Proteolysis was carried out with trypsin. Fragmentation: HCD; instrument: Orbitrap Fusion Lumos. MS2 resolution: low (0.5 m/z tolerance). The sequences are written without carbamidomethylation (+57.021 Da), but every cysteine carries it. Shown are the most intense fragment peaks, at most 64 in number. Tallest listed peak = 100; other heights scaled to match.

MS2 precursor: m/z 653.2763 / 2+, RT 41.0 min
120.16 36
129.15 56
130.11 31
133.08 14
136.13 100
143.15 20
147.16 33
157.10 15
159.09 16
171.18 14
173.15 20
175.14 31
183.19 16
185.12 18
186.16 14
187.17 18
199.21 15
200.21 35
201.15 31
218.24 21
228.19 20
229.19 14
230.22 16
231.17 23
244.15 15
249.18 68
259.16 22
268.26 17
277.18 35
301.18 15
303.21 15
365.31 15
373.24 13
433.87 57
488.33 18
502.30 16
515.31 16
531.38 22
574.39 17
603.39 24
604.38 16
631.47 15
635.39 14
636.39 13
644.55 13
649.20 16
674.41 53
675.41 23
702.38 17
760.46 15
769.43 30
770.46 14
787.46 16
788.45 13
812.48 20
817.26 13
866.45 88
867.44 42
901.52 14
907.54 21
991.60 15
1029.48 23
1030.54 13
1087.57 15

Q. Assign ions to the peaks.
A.
imm. F	120.16
y_1-H2O	129.15
imm. Y	136.13
y_1	147.16
y_2-H2O	200.21
y_2	218.24
a_2	249.18
b_2-H2O	259.16
b_2	277.18
y_3	365.31
y_7 2+	433.87
y_8 2+	515.31
p-H2O 2+	644.55
y_6	769.43
y_6 isotope	770.46
b_6	812.48
y_7	866.45
y_7 isotope	867.44
y_8	1029.48
y_8 isotope	1030.54

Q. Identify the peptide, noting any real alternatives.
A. EFYPDCEFAK (very strong)

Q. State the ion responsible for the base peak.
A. The annotation at m/z 136.13 is imm. Y, which stands for the immonium ion of tyrosine.